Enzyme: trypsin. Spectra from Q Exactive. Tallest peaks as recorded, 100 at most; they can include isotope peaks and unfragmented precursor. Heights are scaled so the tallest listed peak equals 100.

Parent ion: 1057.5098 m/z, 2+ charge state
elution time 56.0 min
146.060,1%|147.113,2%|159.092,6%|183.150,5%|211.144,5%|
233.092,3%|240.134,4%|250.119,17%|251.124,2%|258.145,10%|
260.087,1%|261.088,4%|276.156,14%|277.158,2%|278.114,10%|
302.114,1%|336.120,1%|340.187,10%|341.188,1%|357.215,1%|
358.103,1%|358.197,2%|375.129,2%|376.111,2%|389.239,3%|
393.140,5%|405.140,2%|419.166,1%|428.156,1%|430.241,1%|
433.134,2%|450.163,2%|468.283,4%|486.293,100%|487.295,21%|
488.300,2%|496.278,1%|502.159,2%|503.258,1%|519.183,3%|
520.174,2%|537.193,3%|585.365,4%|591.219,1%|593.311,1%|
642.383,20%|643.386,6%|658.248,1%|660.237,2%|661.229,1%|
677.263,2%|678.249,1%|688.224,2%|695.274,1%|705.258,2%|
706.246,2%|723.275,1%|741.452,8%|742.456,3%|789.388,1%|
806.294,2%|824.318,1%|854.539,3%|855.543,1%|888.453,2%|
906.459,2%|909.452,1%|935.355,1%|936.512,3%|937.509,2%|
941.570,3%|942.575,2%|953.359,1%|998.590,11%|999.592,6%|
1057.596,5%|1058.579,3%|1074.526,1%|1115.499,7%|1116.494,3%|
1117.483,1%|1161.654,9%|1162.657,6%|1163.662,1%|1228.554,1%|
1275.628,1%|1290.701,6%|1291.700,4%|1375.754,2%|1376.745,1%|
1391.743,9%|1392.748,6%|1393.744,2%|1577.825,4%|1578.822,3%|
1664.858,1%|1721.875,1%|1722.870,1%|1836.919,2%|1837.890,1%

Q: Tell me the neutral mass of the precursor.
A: M = (m/z − 1.00728) × 2 = 2113.005 Da.

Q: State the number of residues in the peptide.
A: Residue count: 19.

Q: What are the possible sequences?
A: NYDGSWTEYGSLVGVPIEK
P(correct): 0.99
Alternatives: n/a

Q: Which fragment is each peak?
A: 147.113 = y1, 159.092 = imm W, 183.150 = int. PI-CO, 211.144 = int. PI, 250.119 = a2, 251.124 = a2 13C, 258.145 = y2-H2O, 260.087 = int. DGS, 261.088 = b2-NH3, 276.156 = y2, 277.158 = y2 13C, 278.114 = b2, 336.120 = int. YDG, 340.187 = int. PIE, 341.188 = int. PIE 13C, 357.215 = int. GSLV, 375.129 = b3-H2O, 376.111 = b3-NH3, 389.239 = y3, 393.140 = b3, 433.134 = b4-NH3, 450.163 = b4, 468.283 = y4-H2O, 486.293 = y4, 487.295 = y4 13C, 488.300 = y4 13C2, 519.183 = b5-H2O, 537.193 = b5, 585.365 = y5, 642.383 = y6, 643.386 = y6 13C, 705.258 = b6-H2O, 706.246 = b6-NH3, 723.275 = b6, 741.452 = y7, 742.456 = y7 13C, 824.318 = b7, 854.539 = y8, 855.543 = y8 13C, 935.355 = b8-H2O, 941.570 = y9, 942.575 = y9 13C, 953.359 = b8, 998.590 = y10, 999.592 = y10 13C, 1161.654 = y11, 1162.657 = y11 13C, 1163.662 = y11 13C2, 1290.701 = y12, 1291.700 = y12 13C, 1391.743 = y13, 1392.748 = y13 13C, 1393.744 = y13 13C2, 1577.825 = y14, 1578.822 = y14 13C, 1664.858 = y15, 1721.875 = y16, 1722.870 = y16 13C, 1836.919 = y17

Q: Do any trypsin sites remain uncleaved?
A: No, none.

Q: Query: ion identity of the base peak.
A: The annotation at m/z 486.293 is y4, which stands for the last 4 residues (PIEK), charge 1+.